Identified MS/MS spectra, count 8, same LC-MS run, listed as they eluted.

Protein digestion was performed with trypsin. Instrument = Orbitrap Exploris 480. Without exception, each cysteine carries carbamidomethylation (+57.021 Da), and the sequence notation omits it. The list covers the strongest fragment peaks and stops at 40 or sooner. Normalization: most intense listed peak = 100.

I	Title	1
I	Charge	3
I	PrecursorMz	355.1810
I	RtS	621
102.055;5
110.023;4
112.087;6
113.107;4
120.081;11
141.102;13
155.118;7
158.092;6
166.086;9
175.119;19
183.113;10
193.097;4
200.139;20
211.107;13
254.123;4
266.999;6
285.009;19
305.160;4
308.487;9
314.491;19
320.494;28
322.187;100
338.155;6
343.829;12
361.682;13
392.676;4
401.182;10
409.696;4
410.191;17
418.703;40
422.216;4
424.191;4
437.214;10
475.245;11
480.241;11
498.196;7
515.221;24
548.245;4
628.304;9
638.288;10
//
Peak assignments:
y1 +R	175.119
y2 +F	322.187
y3 +D	437.214
y5^2+ +RE	361.682
y6^2+ +N	418.703
y7^2+ +L	475.245
y1-17	158.092
y2-17	305.160
y4-18	548.245
y6-18^2+	409.696
y6-17^2+	410.191
b2-17	211.107
a2	200.139
int NRED	515.221
immonium E	102.055
immonium R-17	112.087
immonium F	120.081
ID: NLNREDFR
Confidence: almost certain, 99%
Error: +0.5 ppm; Measured neutral mass: 1062.521 Da

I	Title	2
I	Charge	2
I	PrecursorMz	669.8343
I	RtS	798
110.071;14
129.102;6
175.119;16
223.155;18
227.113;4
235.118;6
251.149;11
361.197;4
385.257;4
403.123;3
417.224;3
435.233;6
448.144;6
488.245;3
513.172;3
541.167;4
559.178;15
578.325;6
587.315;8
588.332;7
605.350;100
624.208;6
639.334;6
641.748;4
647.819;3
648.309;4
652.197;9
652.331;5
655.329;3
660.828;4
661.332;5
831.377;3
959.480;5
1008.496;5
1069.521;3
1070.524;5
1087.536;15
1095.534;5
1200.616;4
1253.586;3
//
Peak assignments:
y1 +R	175.119
y8	1008.496
y9 +S	1095.534
b2-17	227.113
precursor-18^2+	660.828
precursor-17^2+	661.332
ID: SRSPFQVTTCR
Confidence: highly likely, 90%
Error: +2.3 ppm; Measured neutral mass: 1337.654 Da
Probably mixed in: HIQKEDVPSER, charge 2, m/z 669.34; its peaks: b2 251.149, y4 488.245, y5 587.315, y8 959.480, y9 1087.536, y10 1200.616

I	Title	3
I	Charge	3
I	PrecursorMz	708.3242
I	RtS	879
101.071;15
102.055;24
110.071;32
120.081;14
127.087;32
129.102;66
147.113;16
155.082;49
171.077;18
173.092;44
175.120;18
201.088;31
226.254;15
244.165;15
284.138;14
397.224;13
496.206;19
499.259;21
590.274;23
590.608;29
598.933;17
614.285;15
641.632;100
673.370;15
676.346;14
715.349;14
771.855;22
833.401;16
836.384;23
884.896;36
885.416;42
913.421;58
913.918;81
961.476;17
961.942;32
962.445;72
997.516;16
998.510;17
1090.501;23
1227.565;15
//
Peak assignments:
y1 +K	147.113
y5	673.370
y6 +C	833.401
y7 +Q	961.476
y8 +E	1090.501
y9 +H	1227.565
y9^2+	614.285
y12^2+ +DSL	771.855
y13^2+ +E	836.384
y14^2+ +P	884.896
y15^2+ +G	913.421
y16^2+ +P	961.942
y16^3+	641.632
b2 +AE	201.088
y1-18	129.102
a2	173.092
int PGPED	496.206
immonium Q	101.071
immonium E	102.055
immonium H	110.071
y15^2+ isotope	913.918
y16^2+ isotope	962.445
ID: AEPGPEDSLHEQCSPWRK
Confidence: almost certain, 99%
Error: -1.4 ppm; Measured neutral mass: 2121.951 Da

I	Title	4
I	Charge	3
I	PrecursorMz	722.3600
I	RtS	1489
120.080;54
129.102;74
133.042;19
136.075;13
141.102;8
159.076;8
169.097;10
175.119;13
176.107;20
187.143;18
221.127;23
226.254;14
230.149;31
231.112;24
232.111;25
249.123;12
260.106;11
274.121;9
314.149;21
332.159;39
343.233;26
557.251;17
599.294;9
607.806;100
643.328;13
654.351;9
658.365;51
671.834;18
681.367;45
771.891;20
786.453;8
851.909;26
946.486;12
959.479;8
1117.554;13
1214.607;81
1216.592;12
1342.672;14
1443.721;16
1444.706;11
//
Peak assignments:
y1 +R	175.119
y5	658.365
y6 +K	786.453
y7 +C	946.486
y9 +GN	1117.554
y10 +P	1214.607
y10^2+	607.806
y11^2+ +A	643.328
y12 +G	1342.672
y12^2+	671.834
y13 +T	1443.721
y14^2+ +V	771.891
y15^2+ +C	851.909
b2 +FT	249.123
y10-17^2+	599.294
b2-18	231.112
b3-18	332.159
a2	221.127
int AP-28	141.102
int TG	159.076
int AP	169.097
int CV-28	232.111
int CV	260.106
int LC	274.121
int PGNCK	557.251
immonium F	120.080
immonium C(cam)	133.042
ID: FTTLCVTGAPGNCKPWSLR
Confidence: almost certain, 99%
Error: +1.1 ppm; Measured neutral mass: 2164.058 Da

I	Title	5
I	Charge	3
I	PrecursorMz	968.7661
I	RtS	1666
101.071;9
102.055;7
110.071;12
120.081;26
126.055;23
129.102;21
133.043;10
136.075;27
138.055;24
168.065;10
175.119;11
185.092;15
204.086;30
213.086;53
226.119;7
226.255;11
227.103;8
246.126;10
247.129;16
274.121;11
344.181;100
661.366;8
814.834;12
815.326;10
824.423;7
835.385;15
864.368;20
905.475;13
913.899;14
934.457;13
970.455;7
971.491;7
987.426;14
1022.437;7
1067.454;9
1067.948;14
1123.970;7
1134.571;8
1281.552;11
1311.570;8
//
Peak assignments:
y2 +DI	247.129
y3 +P	344.181
b2 +SW	274.121
b13^2+	814.834
b14^2+ +V	864.368
b15^2+ +V	913.899
b16^2+ +F	987.426
b17^2+ +C	1067.454
b18^2+ +L	1123.970
y16-17^2+	934.457
a2	246.126
int PD-28	185.092
int PD	213.086
int QP	226.119
immonium Q	101.071
immonium E	102.055
immonium H	110.071
immonium F	120.081
immonium C(cam)	133.043
immonium Y	136.075
b17^2+ isotope	1067.948
ID: SWGYHDCNHKEDVVVFCLEGQPDI
Confidence: highly likely, 90%
Error: +4.2 ppm; Measured neutral mass: 2903.276 Da

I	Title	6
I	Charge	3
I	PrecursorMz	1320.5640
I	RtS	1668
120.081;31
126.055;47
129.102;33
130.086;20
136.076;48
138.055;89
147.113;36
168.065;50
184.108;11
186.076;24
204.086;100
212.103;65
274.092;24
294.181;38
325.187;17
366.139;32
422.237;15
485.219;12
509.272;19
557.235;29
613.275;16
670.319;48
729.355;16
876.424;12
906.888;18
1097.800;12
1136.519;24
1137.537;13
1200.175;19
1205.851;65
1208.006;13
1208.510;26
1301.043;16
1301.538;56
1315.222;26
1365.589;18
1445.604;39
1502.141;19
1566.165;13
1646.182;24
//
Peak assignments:
y1 +K	147.113
y2 +F	294.181
y4 +GA	422.237
y5 +S	509.272
y7 +GY	729.355
y8 +F	876.424
y21^2+	1208.006
y23^2+ +GE	1301.043
b5	557.235
b6 +L	670.319
y1-18	129.102
y1-17	130.086
int PNL	325.187
int PNLC	485.219
int PNLCQ	613.275
immonium F	120.081
immonium Y	136.076
y21^2+ isotope	1208.510
ID: (-17.03)-QAYPNLCQLCKGEGENQCACSSREPYFGYSGAFK
Confidence: highly likely, 90%
Error: -2.7 ppm; Measured neutral mass: 3958.670 Da

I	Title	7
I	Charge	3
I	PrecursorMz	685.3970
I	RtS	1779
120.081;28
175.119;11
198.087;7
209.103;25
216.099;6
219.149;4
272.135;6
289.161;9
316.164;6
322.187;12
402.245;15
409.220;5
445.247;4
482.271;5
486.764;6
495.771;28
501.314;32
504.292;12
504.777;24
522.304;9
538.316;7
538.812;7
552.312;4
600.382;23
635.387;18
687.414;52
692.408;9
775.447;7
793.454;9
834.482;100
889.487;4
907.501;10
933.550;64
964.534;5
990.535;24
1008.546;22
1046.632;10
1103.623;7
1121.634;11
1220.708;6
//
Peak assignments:
y1 +R	175.119
y2 +N	289.161
y3 +I	402.245
y4 +V	501.314
y5 +V	600.382
y6 +S	687.414
y7 +F	834.482
y8 +V	933.550
y9 +L	1046.632
b2 +AH	209.103
b3 +I	322.187
b4 +S	409.220
b5 +I	522.304
b6 +L	635.387
b7 +G	692.408
b8 +T	793.454
b9 +N	907.501
b10 +T	1008.546
b10^2+	504.777
b11 +L	1121.634
b12 +V	1220.708
y2-17	272.135
b5-18	504.292
b8-18	775.447
b9-18	889.487
b9-18^2+	445.247
b10-18	990.535
b10-18^2+	495.771
b11-18	1103.623
b11-18^2+	552.312
int TN-18	198.087
int TN	216.099
immonium F	120.081
ID: AHISILGTNTLVFSVVINR
Confidence: almost certain, 99%
Error: +0.4 ppm; Measured neutral mass: 2053.169 Da

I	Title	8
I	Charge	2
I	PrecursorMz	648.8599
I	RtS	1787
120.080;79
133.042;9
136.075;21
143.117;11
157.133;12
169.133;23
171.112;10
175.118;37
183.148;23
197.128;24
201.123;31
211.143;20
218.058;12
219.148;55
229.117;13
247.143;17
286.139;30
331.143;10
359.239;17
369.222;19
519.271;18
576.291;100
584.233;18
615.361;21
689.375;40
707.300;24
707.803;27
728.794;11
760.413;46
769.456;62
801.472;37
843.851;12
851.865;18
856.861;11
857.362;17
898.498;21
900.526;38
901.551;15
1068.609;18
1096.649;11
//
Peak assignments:
y1 +R	175.118
y7	769.456
y8 +E	898.498
y10 +GL	1068.609
b2 +DL	229.117
b3 +G	286.139
a2	201.123
ID: DLGLEPLALAER
Confidence: highly likely, 90%
Error: -2.5 ppm; Measured neutral mass: 1295.705 Da